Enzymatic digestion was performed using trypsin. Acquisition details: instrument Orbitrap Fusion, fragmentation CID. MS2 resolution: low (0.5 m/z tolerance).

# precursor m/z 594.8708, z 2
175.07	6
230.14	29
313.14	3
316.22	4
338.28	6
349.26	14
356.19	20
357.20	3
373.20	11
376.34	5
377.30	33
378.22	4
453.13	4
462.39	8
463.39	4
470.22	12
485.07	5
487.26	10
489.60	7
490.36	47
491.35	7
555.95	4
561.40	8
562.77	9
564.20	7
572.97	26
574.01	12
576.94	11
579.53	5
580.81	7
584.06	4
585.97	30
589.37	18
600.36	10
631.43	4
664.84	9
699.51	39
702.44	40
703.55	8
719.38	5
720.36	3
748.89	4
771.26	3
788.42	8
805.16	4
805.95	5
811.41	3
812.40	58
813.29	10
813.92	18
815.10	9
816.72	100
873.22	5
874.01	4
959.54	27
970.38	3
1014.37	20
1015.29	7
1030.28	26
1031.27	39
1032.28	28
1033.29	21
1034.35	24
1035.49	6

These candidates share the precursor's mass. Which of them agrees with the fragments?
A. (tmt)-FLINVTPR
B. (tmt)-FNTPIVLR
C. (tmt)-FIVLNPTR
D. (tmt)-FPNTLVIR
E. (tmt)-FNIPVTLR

Answer: C
The counts of b and y ions that match are 9 for A, 6 for B, 12 for C, 4 for D and 6 for E.

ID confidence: near certain
Ion assignments:
m/z 175.07: y1
m/z 349.26: a1
m/z 356.19: y3-NH3
m/z 357.20: y3-NH3 13C
m/z 373.20: y3
m/z 377.30: b1
m/z 378.22: b1 13C
m/z 462.39: a2
m/z 470.22: y4-NH3
m/z 487.26: y4
m/z 490.36: b2
m/z 491.35: b2 13C
m/z 561.40: a3
m/z 585.97: parent-H2O++
m/z 589.37: b3
m/z 600.36: y5
m/z 699.51: y6
m/z 702.44: b4
m/z 703.55: b4 13C
m/z 812.40: y7
m/z 813.29: y7 13C
m/z 816.72: b5
m/z 1014.37: b7
m/z 1015.29: b7 13C